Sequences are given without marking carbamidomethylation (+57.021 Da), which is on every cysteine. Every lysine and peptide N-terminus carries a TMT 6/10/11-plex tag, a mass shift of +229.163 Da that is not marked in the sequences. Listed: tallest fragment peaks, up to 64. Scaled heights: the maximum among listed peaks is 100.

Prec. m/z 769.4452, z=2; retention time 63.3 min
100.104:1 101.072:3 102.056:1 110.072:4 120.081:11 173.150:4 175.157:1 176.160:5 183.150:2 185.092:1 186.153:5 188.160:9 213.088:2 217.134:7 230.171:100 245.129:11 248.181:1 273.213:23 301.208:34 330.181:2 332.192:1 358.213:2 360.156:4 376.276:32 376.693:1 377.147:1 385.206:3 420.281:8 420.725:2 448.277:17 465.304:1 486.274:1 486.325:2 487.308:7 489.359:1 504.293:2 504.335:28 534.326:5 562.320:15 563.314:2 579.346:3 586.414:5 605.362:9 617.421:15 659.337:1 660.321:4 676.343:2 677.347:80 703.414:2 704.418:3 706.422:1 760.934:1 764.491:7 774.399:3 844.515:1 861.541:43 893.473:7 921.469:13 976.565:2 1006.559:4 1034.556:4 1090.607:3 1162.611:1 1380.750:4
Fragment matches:
y1+ +K: 376.276
y2+ +Q: 504.335
y3+ +I: 617.421
y4+ +F: 764.491
y5+ +P: 861.541
y6+ +D: 976.565
y7+ +N: 1090.607
b1+ +A: 301.208
b2+ +F: 448.277
b3+ +N: 562.320
b4+ +D: 677.347
b5+ +P: 774.399
b6+ +F: 921.469
b7+ +I: 1034.556
b8+ +Q: 1162.611
y2-H2O+: 486.325
y2-NH3+: 487.308
y5-NH3+: 844.515
b4-H2O+: 659.337
b4-NH3+: 660.321
a1+: 273.213
a2+: 420.281
a3+: 534.326
a6+: 893.473
a7+: 1006.559
prec-NH3++: 760.934
internal-DP-CO: 185.092
internal-DP: 213.088
internal-PF-CO: 217.134
internal-PF: 245.129
internal-PFI: 358.213
internal-DPF: 360.156
internal-FND: 377.147
internal-PFIQ: 486.274
immonium Q: 101.072
immonium F: 120.081
intact tag: 230.171
Top candidate: AFNDPFIQK (99%)
Mods: only the fixed ones; Chemical formula: C67[13C]8H114N14[15N]2O18; Error: +3.4 ppm; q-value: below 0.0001; Organism: Mus musculus; Neutral mass: 1536.876 Da

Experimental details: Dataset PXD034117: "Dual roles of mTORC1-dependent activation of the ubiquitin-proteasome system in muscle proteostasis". Sampled organism(s): Mus musculus. Recorded for this sample: material: skeletal muscle. The sample was digested using trypsin. Measured on Q Exactive HF.